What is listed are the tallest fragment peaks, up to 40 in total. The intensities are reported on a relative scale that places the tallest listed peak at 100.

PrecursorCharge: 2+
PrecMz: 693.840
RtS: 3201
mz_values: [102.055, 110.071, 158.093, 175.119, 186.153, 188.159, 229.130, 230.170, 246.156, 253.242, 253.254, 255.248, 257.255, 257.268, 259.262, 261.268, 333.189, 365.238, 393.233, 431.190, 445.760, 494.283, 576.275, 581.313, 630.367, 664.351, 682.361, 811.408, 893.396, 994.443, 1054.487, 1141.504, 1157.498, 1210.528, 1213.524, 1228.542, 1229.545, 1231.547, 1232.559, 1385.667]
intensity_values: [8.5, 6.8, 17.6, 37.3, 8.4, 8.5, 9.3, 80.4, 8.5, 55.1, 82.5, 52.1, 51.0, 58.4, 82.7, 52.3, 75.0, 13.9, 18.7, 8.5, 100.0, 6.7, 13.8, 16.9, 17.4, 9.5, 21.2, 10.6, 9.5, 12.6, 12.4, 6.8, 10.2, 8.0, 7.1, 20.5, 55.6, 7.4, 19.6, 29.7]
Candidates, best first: {"[TMT6plex]-YTSTEQDSAR": "99%"}
Monoisotopic mass: 1385.6626 Da
Matched intensity: 35%
Bonds covered: 8 of 9
From protein: Survival motor neuron protein (MGAL_10B031616, A0A8B6FXY6)
Organism: Mytilus galloprovincialis
Labelled peaks:
102.06  imm E
158.09  y1-NH3+
175.12  y1+
229.13  y2-NH3+
230.17  whole tag
246.16  y2+
333.19  y3+
365.24  a1+
393.23  b1+
431.19  y4-NH3+
494.28  b2+
576.28  y5+
581.31  b3+
664.35  b4-H2O+
682.36  b4+
811.41  b5+
893.40  y8+
994.44  y9+
1054.49  b7+

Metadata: The analysed material came from Mytilus galloprovincialis. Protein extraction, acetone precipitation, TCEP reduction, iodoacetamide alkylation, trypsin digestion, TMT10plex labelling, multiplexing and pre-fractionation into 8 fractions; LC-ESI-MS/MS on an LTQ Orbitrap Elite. Conditions of this sample: material: oocytes; multiplexed conditions: seawater control, DMSO 1.5 M, ethylene glycol 1.5 M, each cryoprotectant with flash freezing or monitored slow freezing; fraction: 1. enzyme=trypsin. For these measurements the instrument was LTQ Orbitrap Elite.